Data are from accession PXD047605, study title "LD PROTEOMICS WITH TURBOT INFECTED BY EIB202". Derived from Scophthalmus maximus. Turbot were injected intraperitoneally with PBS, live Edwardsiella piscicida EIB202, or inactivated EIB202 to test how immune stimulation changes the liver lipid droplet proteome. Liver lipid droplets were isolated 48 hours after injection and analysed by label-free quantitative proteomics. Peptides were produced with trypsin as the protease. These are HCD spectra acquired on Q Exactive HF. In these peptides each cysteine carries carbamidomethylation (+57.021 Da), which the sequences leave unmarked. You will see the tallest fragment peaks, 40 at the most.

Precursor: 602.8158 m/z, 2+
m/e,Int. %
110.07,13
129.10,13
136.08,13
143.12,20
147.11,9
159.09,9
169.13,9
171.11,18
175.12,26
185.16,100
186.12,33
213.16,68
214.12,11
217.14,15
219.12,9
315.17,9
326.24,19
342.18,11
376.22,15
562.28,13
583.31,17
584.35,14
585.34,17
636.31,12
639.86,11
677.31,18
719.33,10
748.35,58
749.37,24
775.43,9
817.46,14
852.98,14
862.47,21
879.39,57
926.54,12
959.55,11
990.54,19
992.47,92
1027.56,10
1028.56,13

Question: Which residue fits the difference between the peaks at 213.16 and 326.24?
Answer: The step is 113.08; leucine or isoleucine (L/I) has residue mass 113.08 and matches it.

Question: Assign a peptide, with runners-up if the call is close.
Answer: VILMADADGATK
How sure: firm

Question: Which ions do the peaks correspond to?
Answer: y1 147.11 | y4 376.22 | y6 562.28 | y7 677.31 | y8 748.35 | y9 879.39 | y10 992.47 | b2 213.16 | b3 326.24 | y1-H2O 129.10 | a2 185.16